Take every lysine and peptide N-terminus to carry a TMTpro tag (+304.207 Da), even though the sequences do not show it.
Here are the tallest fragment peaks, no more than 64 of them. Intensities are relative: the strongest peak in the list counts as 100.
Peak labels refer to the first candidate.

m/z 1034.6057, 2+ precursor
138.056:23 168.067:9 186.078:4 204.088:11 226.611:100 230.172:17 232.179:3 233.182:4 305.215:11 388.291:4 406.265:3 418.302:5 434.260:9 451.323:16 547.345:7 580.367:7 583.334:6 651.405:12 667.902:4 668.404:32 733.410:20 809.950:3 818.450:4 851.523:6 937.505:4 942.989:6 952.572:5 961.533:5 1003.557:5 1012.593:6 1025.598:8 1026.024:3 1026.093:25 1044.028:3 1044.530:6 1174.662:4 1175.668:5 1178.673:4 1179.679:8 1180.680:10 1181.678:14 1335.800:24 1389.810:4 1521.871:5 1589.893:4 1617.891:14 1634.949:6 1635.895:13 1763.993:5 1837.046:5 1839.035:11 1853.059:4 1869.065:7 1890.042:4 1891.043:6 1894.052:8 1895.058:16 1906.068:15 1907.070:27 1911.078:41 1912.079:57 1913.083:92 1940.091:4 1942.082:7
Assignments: 451.323 [y(1) +K] | 580.367 [y(2) +E] | 651.405 [y(3) +A] | 851.523 [y(5) +TV] | 952.572 [y(6) +T] | 1335.800 [y(9) +NRL] | 668.404 [y(9)^2+] | 1521.871 [y(11) +AD] | 1634.949 [y(12) +L] | 434.260 [b(1) +E] | 547.345 [b(2) +L] | 733.410 [b(4) +AD] | 1003.557 [b(6) +NR] | 1617.891 [b(12)] | 406.265 [a(1)] | 1589.893 [a(12)] | 1025.598 [parent-H2O^2+] | 1026.093 [parent-NH3^2+] | 305.215 [cleaved tag]
Rank 1: ELADNRLTTVAEK
Assignment confidence: 99%
Modifications: only the fixed ones
Elemental formula: C77[13C]14H156N20[15N]4O29
Monoisotopic mass: 2067.1821 Da
Precursor neutral mass: 2067.197 Da

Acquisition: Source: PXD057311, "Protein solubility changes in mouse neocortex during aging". Derived from Mus musculus. Sample details: run type: fraction series; material: neocortex; fraction: basic pH fraction 64. Digestion was done with trypsin. Acquisition: HCD on Orbitrap Exploris 480.